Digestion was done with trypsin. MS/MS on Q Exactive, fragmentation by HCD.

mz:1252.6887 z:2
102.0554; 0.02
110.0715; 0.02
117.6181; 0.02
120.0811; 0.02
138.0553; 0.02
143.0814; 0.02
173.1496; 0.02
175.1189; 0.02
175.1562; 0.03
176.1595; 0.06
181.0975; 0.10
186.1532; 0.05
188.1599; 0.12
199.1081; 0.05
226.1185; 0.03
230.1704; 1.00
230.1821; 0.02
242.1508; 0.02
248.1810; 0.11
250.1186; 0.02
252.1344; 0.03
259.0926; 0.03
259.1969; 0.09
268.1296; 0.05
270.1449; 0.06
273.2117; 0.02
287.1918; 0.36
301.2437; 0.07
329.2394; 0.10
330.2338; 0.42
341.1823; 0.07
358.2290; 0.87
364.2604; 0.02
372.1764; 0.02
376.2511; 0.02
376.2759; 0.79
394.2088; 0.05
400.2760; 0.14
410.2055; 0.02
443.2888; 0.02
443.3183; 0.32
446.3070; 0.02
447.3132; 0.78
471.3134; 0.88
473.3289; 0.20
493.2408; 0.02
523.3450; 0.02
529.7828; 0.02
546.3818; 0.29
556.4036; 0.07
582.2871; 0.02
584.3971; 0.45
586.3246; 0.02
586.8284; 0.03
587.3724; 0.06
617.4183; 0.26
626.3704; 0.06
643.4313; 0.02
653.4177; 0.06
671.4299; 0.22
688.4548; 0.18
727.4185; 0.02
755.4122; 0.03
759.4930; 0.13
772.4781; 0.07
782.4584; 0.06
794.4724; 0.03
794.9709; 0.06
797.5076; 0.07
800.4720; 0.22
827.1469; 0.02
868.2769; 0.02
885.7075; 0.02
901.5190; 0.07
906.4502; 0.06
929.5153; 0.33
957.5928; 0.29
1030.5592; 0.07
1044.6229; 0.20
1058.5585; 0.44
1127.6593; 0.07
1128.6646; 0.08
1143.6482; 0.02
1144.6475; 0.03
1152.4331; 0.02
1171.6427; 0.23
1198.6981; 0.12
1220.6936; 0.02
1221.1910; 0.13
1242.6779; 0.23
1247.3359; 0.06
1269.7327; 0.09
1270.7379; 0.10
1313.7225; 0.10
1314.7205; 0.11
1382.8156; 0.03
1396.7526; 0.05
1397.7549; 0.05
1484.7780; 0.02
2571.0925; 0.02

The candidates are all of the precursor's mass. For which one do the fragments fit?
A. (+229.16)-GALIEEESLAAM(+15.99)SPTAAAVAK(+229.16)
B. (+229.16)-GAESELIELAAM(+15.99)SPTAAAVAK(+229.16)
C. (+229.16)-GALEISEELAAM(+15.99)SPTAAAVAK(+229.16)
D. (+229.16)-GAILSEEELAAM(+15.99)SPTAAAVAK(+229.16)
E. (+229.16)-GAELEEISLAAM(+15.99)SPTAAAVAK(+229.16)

D
In terms of matched b and y ions, the counts are 16 for A, 16 for B, 17 for C, 19 for D and 14 for E.

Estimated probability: 0.99
Fragment assignments:
102.0554,imm. E
143.0814,int. AA
181.0975,int. PT-H2O
199.1081,int. PT
230.1704,tag ion
242.1508,int. AAV
252.1344,int. PTA-H2O
259.0926,int. EE
259.1969,a1
270.1449,int. PTA
287.1918,b1
330.2338,a2
341.1823,int. PTAA
358.2290,b2
372.1764,int. EEL
376.2759,y1
443.3183,a3
447.3132,y2
471.3134,b3
546.3818,y3
556.4036,a4
584.3971,b4
617.4183,y4
643.4313,a5
653.4177,b5-H2O
671.4299,b5
688.4548,y5
759.4930,y6
772.4781,a6
782.4584,b6-H2O
800.4720,b6
901.5190,a7
929.5153,b7
957.5928,y8
1030.5592,a8
1044.6229,y9
1058.5585,b8
1127.6593,y10-CH4SO
1128.6646,y10-CH4SO isotope
1143.6482,a9
1144.6475,a9 isotope
1171.6427,b9
1198.6981,y11-CH4SO
1220.6936,prec-CH4SO^2+
1242.6779,b10
1269.7327,y12-CH4SO
1270.7379,y12-CH4SO isotope
1313.7225,b11
1314.7205,b11 isotope
1382.8156,y13-CH4SO
1396.7526,b12-CH4SO
1397.7549,b12-CH4SO isotope